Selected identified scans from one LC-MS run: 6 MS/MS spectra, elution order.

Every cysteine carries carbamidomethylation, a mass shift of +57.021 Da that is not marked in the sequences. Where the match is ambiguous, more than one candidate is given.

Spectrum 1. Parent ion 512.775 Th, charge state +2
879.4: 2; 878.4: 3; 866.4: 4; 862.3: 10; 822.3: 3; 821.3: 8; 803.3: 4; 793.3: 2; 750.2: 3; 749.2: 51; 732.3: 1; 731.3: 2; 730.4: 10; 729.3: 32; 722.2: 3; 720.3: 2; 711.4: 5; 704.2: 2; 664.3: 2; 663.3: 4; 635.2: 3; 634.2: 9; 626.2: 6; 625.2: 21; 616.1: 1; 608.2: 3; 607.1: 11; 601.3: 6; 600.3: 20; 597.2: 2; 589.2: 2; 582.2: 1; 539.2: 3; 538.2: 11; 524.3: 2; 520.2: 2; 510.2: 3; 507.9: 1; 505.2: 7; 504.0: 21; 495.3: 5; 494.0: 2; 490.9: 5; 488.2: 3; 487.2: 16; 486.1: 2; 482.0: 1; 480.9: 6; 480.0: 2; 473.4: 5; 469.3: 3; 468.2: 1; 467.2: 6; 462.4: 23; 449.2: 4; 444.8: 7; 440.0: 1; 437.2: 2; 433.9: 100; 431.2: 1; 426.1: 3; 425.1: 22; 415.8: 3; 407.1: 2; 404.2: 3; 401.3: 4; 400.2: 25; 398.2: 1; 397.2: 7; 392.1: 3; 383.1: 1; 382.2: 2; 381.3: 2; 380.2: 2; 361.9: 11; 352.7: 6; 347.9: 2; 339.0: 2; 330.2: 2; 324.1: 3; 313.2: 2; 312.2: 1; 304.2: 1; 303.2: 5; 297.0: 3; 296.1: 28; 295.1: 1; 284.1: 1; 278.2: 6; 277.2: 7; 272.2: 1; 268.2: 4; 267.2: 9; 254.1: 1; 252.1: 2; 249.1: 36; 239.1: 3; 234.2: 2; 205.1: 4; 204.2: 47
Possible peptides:
1. TGHELSPVGK: 0.99
Assignments:
- y2 +GK, 204.2
- y3 +V, 303.2
- y4 +P, 400.2
- y5 +S, 487.2
- y6 +L, 600.3
- y7 +E, 729.3
- y8 +H, 866.4
- y8++, 433.9
- y9++ +G, 462.4
- b3 +TGH, 296.1
- b4 +E, 425.1
- b5 +L, 538.2
- b6 +S, 625.2
- b7 +P, 722.2
- b8 +V, 821.3
- b9 +G, 878.4
- y4-H2O, 382.2
- y5-H2O, 469.3
- y7-H2O, 711.4
- b5-H2O, 520.2
- b6-H2O, 607.1
- b8-H2O, 803.3
- a4, 397.2
- a5, 510.2
- p-H2O++, 504.0
- y4 13C, 401.3
- b4 13C, 426.1
- y5 13C, 488.2
- b5 13C, 539.2
- y6 13C, 601.3
- b6-H2O 13C, 608.2
- b6 13C, 626.2
- y7 13C, 730.4
- b8 13C, 822.3
- b9 13C, 879.4

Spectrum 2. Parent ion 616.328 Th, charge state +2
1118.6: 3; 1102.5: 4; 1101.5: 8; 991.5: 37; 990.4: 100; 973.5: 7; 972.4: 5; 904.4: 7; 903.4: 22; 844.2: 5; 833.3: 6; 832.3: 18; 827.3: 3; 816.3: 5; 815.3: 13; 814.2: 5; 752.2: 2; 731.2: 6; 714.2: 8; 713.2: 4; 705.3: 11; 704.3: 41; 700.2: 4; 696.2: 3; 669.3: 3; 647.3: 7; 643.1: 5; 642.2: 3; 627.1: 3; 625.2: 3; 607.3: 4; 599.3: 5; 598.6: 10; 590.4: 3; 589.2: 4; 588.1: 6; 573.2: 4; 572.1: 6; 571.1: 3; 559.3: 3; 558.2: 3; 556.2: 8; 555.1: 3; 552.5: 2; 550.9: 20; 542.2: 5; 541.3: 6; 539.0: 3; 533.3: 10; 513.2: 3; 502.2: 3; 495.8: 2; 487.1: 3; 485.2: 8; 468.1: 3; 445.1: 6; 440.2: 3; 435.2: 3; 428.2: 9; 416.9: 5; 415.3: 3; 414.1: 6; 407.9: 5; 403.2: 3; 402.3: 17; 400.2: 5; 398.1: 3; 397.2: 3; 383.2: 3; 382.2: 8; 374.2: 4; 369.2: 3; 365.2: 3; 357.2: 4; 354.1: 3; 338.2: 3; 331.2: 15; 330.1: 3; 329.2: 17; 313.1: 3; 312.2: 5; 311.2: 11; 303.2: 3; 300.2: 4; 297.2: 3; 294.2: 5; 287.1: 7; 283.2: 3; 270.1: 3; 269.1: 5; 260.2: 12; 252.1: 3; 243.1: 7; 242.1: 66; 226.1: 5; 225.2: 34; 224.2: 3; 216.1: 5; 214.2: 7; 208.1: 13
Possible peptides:
1. LQSAQGNMAAIK: 0.99
Assignments:
- y2 +IK, 260.2
- y3 +A, 331.2
- y4 +A, 402.3
- y5 +M, 533.3
- y6 +N, 647.3
- y7 +G, 704.3
- y8 +Q, 832.3
- y9 +A, 903.4
- y10 +S, 990.4
- y11 +Q, 1118.6
- b2 +LQ, 242.1
- b3 +S, 329.2
- b4 +A, 400.2
- y8-NH3, 815.3
- y10-NH3, 973.5
- y11-NH3, 1101.5
- y11-H2O++, 550.9
- b2-H2O, 224.2
- b2-NH3, 225.2
- b3-H2O, 311.2
- b4-H2O, 382.2
- a2, 214.2
- y4 13C, 403.2
- y7 13C, 705.3
- y8-NH3 13C, 816.3
- y8 13C, 833.3
- y9 13C, 904.4
- y10 13C, 991.5
- y11-NH3 13C, 1102.5

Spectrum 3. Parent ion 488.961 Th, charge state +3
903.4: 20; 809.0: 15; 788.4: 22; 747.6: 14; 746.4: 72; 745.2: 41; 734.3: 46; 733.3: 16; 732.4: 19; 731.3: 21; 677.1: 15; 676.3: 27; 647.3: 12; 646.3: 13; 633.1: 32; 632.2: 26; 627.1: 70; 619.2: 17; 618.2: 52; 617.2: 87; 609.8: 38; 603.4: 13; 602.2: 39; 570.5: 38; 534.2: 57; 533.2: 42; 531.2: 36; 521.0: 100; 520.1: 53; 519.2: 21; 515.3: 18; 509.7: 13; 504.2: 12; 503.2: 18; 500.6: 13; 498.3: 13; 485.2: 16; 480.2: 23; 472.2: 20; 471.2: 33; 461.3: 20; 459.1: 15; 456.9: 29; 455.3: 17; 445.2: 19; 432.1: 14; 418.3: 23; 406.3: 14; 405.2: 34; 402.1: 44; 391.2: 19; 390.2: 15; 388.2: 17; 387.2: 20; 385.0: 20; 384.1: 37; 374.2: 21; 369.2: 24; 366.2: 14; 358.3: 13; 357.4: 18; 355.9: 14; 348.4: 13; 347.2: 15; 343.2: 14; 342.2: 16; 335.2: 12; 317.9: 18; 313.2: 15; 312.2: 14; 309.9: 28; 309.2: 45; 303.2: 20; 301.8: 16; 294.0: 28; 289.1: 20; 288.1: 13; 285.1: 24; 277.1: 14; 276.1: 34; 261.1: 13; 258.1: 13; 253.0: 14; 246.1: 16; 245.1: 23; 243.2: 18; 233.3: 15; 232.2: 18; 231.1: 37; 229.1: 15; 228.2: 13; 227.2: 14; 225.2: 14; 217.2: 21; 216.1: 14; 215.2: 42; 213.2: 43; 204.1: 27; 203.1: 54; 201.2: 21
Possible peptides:
1. IVLVHDGARPFIK: 0.99
Assignments:
- y6++, 366.2
- y7 +G, 788.4
- y8 +D, 903.4
- y9++ +H, 521.0
- y10++ +V, 570.5
- y11++ +L, 627.1
- b2 +IV, 213.2
- b7, 734.3

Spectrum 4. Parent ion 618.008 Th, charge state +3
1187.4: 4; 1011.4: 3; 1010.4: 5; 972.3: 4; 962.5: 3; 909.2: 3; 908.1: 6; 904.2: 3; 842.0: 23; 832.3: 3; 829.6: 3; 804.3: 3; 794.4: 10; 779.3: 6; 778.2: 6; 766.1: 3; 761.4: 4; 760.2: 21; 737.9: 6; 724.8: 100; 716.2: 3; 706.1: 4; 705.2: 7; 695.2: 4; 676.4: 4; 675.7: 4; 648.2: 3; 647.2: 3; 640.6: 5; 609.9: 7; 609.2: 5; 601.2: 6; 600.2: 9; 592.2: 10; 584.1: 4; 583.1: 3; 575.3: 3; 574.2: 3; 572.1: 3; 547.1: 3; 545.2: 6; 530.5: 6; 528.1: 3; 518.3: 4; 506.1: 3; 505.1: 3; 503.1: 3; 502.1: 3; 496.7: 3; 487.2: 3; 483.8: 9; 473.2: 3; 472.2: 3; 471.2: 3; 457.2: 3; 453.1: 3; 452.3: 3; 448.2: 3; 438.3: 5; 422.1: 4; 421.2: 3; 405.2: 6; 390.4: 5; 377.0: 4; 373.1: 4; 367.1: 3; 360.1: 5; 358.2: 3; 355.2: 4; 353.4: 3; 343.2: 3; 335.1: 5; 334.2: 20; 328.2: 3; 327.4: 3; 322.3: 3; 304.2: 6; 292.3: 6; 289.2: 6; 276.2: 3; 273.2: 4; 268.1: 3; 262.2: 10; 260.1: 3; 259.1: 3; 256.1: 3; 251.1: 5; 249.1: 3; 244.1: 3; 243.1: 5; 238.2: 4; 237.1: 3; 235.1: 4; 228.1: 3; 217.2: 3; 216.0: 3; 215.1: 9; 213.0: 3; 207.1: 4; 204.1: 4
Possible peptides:
1. GIYAPAIRPPTVAPGESR: 0.99
Assignments:
- y2 +SR, 262.2
- y14++, 724.8
- y15++ +A, 760.2
- y16++ +Y, 842.0
- b3 +GIY, 334.2
- b4 +A, 405.2

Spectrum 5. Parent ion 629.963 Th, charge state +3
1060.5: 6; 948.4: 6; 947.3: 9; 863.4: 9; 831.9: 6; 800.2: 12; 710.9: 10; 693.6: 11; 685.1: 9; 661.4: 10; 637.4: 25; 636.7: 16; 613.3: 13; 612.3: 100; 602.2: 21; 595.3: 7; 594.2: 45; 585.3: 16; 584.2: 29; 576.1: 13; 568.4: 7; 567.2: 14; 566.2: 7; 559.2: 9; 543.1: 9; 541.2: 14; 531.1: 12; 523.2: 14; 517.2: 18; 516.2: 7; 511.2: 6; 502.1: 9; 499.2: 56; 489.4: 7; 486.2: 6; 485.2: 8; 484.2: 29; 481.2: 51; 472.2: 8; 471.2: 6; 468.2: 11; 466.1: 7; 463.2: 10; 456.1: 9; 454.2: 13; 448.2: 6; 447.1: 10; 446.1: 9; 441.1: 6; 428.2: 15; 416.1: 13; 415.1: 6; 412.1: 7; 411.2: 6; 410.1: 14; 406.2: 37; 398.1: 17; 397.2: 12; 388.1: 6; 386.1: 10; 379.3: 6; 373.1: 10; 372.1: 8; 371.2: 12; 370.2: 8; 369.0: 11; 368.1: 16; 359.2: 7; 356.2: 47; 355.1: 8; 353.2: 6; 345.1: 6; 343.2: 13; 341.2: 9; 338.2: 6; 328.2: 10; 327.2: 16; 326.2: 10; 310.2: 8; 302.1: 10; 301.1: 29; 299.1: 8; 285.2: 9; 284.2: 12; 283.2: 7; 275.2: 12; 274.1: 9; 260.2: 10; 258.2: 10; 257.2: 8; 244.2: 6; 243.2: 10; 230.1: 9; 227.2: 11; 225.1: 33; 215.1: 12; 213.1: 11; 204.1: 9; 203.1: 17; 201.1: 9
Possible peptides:
1. MAANDLPDLFDTHGWGK: 0.90
Assignments:
- y4, 447.1
- y5 +H, 584.2
- y7 +DT, 800.2
- y8 +F, 947.3
- y9 +L, 1060.5
- y9++, 531.1
- y12++ +LPD, 693.6
- b2 +MA, 203.1
- b3 +A, 274.1
- b4 +N, 388.1
- b9++, 471.2
- b11++ +FD, 602.2
- y5-H2O, 566.2
- y8 13C, 948.4

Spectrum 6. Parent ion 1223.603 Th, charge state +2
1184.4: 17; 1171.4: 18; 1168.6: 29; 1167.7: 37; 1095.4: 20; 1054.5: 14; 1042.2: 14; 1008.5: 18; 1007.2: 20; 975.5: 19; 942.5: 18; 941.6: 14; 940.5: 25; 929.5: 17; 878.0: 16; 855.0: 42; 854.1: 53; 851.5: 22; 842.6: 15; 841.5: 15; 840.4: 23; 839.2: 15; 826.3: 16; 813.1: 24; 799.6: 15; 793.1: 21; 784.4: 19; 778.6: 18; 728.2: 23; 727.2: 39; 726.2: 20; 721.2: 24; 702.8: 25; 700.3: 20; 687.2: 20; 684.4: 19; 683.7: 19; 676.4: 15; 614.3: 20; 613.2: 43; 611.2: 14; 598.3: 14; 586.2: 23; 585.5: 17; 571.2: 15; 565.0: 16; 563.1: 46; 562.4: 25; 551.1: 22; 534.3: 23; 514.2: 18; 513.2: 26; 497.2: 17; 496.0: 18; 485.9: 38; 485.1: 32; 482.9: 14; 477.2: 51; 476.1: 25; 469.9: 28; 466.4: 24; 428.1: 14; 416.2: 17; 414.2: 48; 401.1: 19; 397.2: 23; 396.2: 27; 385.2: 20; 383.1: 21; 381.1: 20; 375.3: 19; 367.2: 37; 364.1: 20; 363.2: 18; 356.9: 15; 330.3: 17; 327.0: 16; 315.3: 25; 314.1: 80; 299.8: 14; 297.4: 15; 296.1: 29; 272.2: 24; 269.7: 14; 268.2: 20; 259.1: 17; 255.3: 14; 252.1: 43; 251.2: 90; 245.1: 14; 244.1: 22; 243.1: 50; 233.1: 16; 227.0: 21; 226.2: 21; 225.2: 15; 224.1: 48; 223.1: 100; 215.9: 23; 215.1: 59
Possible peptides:
1. SYINSQGEIGMFQLQHFVYGK: 0.90
Assignments:
- y3 +YGK, 367.2
- y4 +V, 466.4
- y5 +F, 613.2
- y18++, 1042.2
- b2 +SY, 251.2
- b3 +I, 364.1
- b2-H2O, 233.1
- b6-NH3, 676.4
- b9-NH3, 975.5
- a2, 223.1
- a8, 851.5
- y5 13C, 614.3

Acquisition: Sample: Bacillus subtilis subsp. subtilis NCIB 3610 = ATCC 6051 = DSM 10. Protease used: trypsin. Which fragmentation method? HCD. Fragments were measured at unit resolution, so match them within 0.5 m/z.